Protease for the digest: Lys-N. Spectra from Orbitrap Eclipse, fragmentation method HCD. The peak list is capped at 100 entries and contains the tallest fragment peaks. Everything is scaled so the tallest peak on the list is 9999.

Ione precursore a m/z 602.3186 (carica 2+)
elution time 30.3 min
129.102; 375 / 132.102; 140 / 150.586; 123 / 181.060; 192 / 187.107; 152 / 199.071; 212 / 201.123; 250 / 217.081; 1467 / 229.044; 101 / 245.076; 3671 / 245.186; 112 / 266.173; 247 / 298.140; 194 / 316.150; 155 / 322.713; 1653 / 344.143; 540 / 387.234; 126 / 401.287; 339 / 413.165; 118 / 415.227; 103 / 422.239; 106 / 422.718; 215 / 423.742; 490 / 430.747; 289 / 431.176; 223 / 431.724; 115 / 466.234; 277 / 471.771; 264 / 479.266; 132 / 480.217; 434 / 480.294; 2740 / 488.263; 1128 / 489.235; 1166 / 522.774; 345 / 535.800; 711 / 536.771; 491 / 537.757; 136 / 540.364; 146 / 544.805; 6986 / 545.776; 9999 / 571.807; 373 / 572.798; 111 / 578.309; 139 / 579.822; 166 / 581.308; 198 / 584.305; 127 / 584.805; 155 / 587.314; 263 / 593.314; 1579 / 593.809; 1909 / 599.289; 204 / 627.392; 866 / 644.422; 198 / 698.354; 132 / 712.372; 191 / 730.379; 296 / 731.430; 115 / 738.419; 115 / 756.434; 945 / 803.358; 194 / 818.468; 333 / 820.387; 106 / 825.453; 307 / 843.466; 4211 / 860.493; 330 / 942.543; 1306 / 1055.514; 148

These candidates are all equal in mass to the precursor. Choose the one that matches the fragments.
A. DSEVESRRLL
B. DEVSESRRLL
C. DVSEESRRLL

DEVSESRRLL, listed as B. Matched b and y ions: 10 for A, 14 for B and 10 for C.

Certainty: very strong, 99%
Marked peaks:
- 132.102: y1
- 245.186: y2
- 401.287: y3
- 644.422: y5
- 322.713: y5++
- 387.234: y6++
- 860.493: y7
- 430.747: y7++
- 544.805: y9++
- 245.076: b2
- 344.143: b3
- 431.176: b4
- 803.358: b7
- 536.771: b9++
- 540.364: y4-NH3
- 627.392: y5-NH3
- 756.434: y6-NH3
- 843.466: y7-NH3
- 422.239: y7-NH3++
- 942.543: y8-NH3
- 471.771: y8-NH3++
- 535.800: y9-H2O++
- 413.165: b4-H2O
- 1055.514: b9-NH3
- 217.081: a2
- 316.150: a3
- 593.314: p-H2O++
- 593.809: p-NH3++
- 187.107: int. VS